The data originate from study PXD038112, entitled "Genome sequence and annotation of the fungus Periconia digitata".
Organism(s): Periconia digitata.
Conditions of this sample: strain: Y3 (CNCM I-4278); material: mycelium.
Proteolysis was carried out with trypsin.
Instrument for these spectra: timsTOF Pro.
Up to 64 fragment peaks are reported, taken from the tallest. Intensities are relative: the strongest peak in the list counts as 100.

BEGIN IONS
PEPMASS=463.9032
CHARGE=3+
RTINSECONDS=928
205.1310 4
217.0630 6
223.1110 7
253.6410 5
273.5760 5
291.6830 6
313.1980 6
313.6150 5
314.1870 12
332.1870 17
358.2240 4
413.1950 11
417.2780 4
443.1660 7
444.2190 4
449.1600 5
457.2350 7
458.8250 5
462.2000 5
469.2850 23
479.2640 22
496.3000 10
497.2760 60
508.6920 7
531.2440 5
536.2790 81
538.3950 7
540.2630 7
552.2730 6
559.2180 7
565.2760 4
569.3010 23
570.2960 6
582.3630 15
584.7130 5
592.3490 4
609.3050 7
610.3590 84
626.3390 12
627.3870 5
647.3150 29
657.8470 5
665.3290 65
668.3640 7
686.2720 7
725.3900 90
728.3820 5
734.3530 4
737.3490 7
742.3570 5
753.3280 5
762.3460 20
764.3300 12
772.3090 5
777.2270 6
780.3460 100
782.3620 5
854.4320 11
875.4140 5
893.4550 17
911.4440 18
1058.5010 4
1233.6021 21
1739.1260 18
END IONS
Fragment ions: 313.1980 [b3], 332.1870 [y3], 449.1600 [internal DEGF], 469.2850 [a5], 479.2640 [y4], 497.2760 [b5], 536.2790 [y5], 592.3490 [b6-H2O], 610.3590 [b6], 647.3150 [y6-H2O], 657.8470 [y12-H2O 2+], 665.3290 [y6], 725.3900 [b7], 762.3460 [y7-H2O], 780.3460 [y7], 854.4320 [b8], 875.4140 [y8-H2O], 893.4550 [b9-H2O], 911.4440 [b9], 1058.5010 [b10], 1233.6021 [y11]
Top hit: GVRPSLDEGFQGK - confident
Modified residues: none; Molecular formula: C60H96N18O20; Calculated mass: 1388.7048 Da; Mass error: -12.3 ppm; Share of listed intensity explained: 69%; Bond coverage: 8 of 12; Protein match: Phosphatidylserine decarboxylase proenzyme 1, mitochondrial (PSD1, A0A9W4UL96); Stretches of unproven order: G1-V2, P4-S5, Q11-K13